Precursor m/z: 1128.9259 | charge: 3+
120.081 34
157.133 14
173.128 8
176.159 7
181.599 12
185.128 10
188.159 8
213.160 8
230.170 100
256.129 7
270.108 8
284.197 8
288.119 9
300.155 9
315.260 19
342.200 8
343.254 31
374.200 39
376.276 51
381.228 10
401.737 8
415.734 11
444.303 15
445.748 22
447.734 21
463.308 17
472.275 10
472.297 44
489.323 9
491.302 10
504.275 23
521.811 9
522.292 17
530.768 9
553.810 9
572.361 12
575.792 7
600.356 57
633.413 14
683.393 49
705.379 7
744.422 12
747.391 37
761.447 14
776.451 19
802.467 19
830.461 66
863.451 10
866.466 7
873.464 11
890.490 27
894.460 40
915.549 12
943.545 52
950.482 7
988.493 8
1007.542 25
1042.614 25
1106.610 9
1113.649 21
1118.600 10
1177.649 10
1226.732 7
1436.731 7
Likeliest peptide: [TMT6plex]-LEQM[Oxidation]FLVALADTVATTSTELDENRDK[TMT6plex]
How sure: near certain, 99%
Not ruled out: none found
Modifications: a TMT 6/10/11-plex tag on the N-terminus, oxidation on M4 and a TMT 6/10/11-plex tag on K26 | Theoretical neutral mass: 3383.7536 Da | Share of listed intensity explained: 73% | Bond coverage: 13 of 25 | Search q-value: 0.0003 | Observed mass: 3383.756 Da | Residues the ladder does not order: L9-E19, L20-D21, N23-R24
Ion assignments: tag ion (230.17), b5-CH4SO (830.46), b3 (600.36), b6-CH4SO (943.55), y1 (376.28), b4-CH4SO (683.39), b2 (472.30), b5 (894.46), b4 (747.39), imm F (120.08), b1 (343.25), y5 (890.49), b7-CH4SO (1042.61), b6 (1007.54), y5(2+) (445.75), b8-CH4SO (1113.65), a1 (315.26), a2 (444.30), y4 (761.45), internal-AL-CO (157.13), a3 (572.36), y4-NH3 (744.42), y5-NH3 (873.46), y2 (491.30), y7 (1118.60), b8 (1177.65), y4(2+) (381.23), internal-AL (185.13), internal-LAD (300.16), b7 (1106.61), internal-ADT (288.12), internal-ADT-H2O (270.11), internal-LV (213.16), y6-NH3 (988.49), internal-LVA (284.20), a5 (866.47), b9-CH4SO (1226.73)

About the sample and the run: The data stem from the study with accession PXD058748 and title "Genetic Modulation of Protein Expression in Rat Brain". The biological source of the sample is Rattus norvegicus. Sample conditions: material: whole brain. Protein cleavage by trypsin. For these measurements the instrument was Orbitrap Fusion and fragmentation was done by HCD.